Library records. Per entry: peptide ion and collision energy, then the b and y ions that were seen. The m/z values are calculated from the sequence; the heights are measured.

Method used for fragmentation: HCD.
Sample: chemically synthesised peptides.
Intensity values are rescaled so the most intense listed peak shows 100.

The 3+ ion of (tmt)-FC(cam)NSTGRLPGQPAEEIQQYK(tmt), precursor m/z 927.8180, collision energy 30
376.276 100 y1
539.339 50 y2
724.369 50 b11^2+
937.457 50 b15^2+

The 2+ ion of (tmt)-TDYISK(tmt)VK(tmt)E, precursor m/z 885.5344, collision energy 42
331.218 20 b1
446.245 100 b2
505.318 23 y2
583.845 8 b6^2+
604.387 19 y3
609.308 43 b3
662.916 8 y7^2+
722.392 22 b4
809.424 16 b5
961.645 13 y4
1048.677 28 y5
1265.751 8 b7
1324.824 18 y7
1439.851 9 y8

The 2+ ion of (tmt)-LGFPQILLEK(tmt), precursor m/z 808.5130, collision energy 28
343.254 35 b1
376.276 33 y1
400.276 21 b2
505.318 21 y2
535.345 6 y7^2+
547.344 100 b3
608.879 3 y8^2+
618.402 17 y3
644.397 2 b4
731.486 22 y4
772.456 11 b5
844.570 10 y5
885.540 12 b6
972.629 3 y6
998.624 12 b7
1069.682 75 y7
1111.708 11 b8
1216.750 4 y8
1240.750 14 b9
1273.772 21 y9

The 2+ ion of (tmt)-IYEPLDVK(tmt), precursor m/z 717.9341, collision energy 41
343.254 82 b1
376.276 54 y1
475.344 100 y2
506.318 51 b2
590.371 26 y3
635.360 66 b3
703.455 6 y4
732.413 9 b4
800.508 77 y5
845.497 6 b5
929.551 9 y6
960.524 48 b6
1059.592 5 b7
1092.614 23 y7

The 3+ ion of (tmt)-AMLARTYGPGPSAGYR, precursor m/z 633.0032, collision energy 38
175.119 100 y1
301.207 34 b1
325.666 20 y6^2+
338.182 5 y2
386.739 35 b5^2+
395.204 15 y3
402.704 28 y8^2+
431.214 13 y9^2+
432.248 51 b2
437.263 9 b6^2+
466.241 10 y4
518.794 6 b7^2+
545.332 52 b3
547.305 31 b8^2+
553.273 15 y5
595.831 6 b9^2+
616.369 30 b4
624.342 67 b10^2+
641.320 5 y12^2+
650.326 40 y6
672.868 5 b11^2+
676.839 9 y13^2+
707.347 55 y7
716.384 48 b12^2+
733.381 14 y14^2+
751.903 36 b13^2+
780.414 76 b14^2+
798.901 22 y15^2+
804.400 54 y8
861.421 77 y9
861.945 31 b15^2+
1024.485 23 y10
1125.532 22 y11

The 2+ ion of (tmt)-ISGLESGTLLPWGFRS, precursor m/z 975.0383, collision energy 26
343.254 1 b1
749.373 1 y6
974.536 6 b8
975.541 100 y8

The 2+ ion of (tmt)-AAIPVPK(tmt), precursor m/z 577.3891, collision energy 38
301.207 18 b1
372.244 62 b2
376.276 5 y1
473.328 100 y2
485.328 56 b3
572.397 4 y3
582.381 4 b4
669.450 42 y4
681.450 12 b5
782.534 4 y5
853.571 2 y6

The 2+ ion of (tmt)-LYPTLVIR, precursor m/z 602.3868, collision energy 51
175.119 87 y1
288.203 13 y2
343.254 100 b1
500.355 5 y4
506.318 91 b2
601.403 3 y5
603.370 5 b3
698.456 8 y6
704.418 27 b4
817.502 3 b5
861.519 3 y7

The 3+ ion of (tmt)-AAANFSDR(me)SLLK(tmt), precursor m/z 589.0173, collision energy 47
301.207 74 b1
372.244 74 b2
376.276 87 y1
430.300 25 y5^2+
443.282 68 b3
489.360 59 y2
538.788 3 b8^2+
557.324 100 b4
602.444 22 y3
638.846 3 b10^2+
689.476 39 y4
704.393 22 b5
732.922 3 y11^2+
791.425 8 b6
906.452 21 b7

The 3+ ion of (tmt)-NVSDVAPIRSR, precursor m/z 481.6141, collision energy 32
175.119 4 y1
262.151 2 y2
314.698 13 y5^2+
344.213 5 b1
350.217 9 y6^2+
399.751 80 y7^2+
443.282 6 b2
457.264 1 y8^2+
500.780 3 y9^2+
530.314 3 b3
531.336 2 y4
550.315 3 y10^2+
591.346 3 b9^2+
628.389 16 y5
634.862 4 b10^2+
645.341 100 b4
699.426 4 y6
744.409 17 b5
798.494 1 y7
815.446 8 b6
1000.553 1 y9